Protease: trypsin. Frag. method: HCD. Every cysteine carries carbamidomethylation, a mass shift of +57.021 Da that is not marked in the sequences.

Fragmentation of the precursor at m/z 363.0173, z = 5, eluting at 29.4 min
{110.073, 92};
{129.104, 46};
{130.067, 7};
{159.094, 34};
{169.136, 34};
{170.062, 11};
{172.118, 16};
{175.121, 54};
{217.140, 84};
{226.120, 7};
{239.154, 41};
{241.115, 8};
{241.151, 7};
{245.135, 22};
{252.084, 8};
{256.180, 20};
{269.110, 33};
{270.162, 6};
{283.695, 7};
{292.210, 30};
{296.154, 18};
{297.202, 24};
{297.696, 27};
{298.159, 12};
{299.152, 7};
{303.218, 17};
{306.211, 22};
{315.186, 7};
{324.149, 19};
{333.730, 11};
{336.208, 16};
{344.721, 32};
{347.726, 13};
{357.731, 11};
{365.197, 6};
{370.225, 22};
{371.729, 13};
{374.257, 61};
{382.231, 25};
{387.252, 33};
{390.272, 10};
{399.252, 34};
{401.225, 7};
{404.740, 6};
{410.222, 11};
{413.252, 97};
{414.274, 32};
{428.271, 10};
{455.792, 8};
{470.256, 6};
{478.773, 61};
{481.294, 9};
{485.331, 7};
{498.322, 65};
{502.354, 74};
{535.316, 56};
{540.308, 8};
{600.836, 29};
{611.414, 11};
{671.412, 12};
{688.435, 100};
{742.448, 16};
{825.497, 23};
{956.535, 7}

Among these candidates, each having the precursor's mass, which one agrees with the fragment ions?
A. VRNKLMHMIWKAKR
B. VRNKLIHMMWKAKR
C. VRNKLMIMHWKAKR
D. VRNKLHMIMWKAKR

Answer: C
Per candidate, the matched b and y ions number 13 for A, 10 for B, 18 for C and 10 for D.

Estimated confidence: very strong, 99%
Labelled peaks:
688.435 → y5
413.252 → y6^2+
110.073 → H immonium
217.140 → int. LM-28
502.354 → y4
498.322 → b4
478.773 → y7^2+
374.257 → y3
535.316 → y8^2+
175.121 → y1
239.154 → b2-17
399.252 → int. RNK
159.094 → W immonium
269.110 → int. MH
344.721 → y5^2+
600.836 → y9^2+
297.696 → b5-17^2+
297.202 → b5-18^2+
825.497 → y6
306.211 → b5^2+
370.225 → b3
245.135 → int. LM
256.180 → b2
324.149 → int. HW
296.154 → int. HW-28
303.218 → y2
336.208 → y5-17^2+
742.448 → b6
371.729 → b6^2+
671.412 → y5-17
428.271 → b7^2+
481.294 → b4-17
241.115 → int. MH-28
315.186 → int. WK
241.151 → b4-17^2+
485.331 → y4-17
956.535 → y7
404.740 → y6-17^2+
470.256 → y7-17^2+